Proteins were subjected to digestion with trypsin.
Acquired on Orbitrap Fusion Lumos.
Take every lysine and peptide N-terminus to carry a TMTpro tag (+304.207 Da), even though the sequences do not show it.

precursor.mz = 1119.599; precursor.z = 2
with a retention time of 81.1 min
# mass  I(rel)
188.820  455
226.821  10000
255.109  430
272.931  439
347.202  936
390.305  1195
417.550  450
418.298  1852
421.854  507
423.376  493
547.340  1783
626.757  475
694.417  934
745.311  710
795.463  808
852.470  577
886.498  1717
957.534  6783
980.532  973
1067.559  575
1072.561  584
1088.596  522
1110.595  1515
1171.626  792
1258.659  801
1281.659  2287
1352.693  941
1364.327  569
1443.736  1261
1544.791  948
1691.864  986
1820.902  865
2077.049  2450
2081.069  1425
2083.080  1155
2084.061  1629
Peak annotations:
ion	m/z
y(3)	347.202
y(8)	886.498
y(9)	957.534
y(10)	1072.561
y(11)	1171.626
y(12)	1258.659
y(14)	1443.736
y(15)	1544.791
y(16)	1691.864
y(17)	1820.902
b(1)	418.298
b(2)	547.340
b(3)	694.417
b(4)	795.463
b(5)	852.470
b(6)	980.532
b(7)	1067.559
b(9)	1281.659
b(10)	1352.693
a(1)	390.305
precursor-H2O^2	1110.595
Call: LEFTGQSVDAPLLSETAR, 99%
Modified residues: only the fixed ones
Molecular formula: C92[13C]7H161N23[15N]2O33
Theoretical neutral mass: 2237.1864 Da
Bonds covered: 11 of 17
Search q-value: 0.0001
Order not shown by the fragments: P11-E15, T16-R18